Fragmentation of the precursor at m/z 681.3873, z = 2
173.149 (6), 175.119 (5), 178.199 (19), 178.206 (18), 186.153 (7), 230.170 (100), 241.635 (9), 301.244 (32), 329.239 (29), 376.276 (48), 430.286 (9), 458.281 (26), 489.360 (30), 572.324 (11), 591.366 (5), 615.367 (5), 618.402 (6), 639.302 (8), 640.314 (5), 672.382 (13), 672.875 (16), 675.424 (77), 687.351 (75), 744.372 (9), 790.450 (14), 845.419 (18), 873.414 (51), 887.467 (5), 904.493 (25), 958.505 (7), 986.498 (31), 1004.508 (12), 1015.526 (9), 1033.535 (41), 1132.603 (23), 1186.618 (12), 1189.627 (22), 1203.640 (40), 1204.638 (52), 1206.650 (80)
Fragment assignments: 376.276 [y1 +K(tmt)], 489.360 [y2 +L], 618.402 [y3 +E], 675.424 [y4 +G], 790.450 [y5 +D], 904.493 [y6 +N], 1033.535 [y7 +E], 329.239 [b1 +(tmt)-V], 458.281 [b2 +E], 572.324 [b3 +N], 687.351 [b4 +D], 744.372 [b5 +G], 873.414 [b6 +E], 986.498 [b7 +L], 887.467 [y6-NH3], 1015.526 [y7-H2O], 301.244 [a1], 430.286 [a2], 845.419 [a6], 958.505 [a7], 672.382 [prec-H2O^2], 672.875 [prec-NH3^2], 230.170 [whole tag]
Peptide: (tmt)-VENDGELK(tmt) (confidence 0.99)
Elemental formula: C53[13C]8H102N12[15N]2O20 | Calculated monoisotopic mass: 1360.7604 Da | Matched intensity: 68% | Bonds covered: 7 of 7 | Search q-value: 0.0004 | Measured neutral mass: 1360.760 Da | Order not fixed by the main ion series: none

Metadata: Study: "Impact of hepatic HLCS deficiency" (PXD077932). organism=Mus musculus. Recorded for this sample: run type: fraction series; material: liver; genotype: Hlcs floxed; time: 24 h fasted; tmt mix: eGFP-injected control and iCre-injected Hlcs liver knockout; fraction: 21. Digestion of the proteins employed trypsin. Instrument: Orbitrap Fusion Lumos (fragmentation by HCD).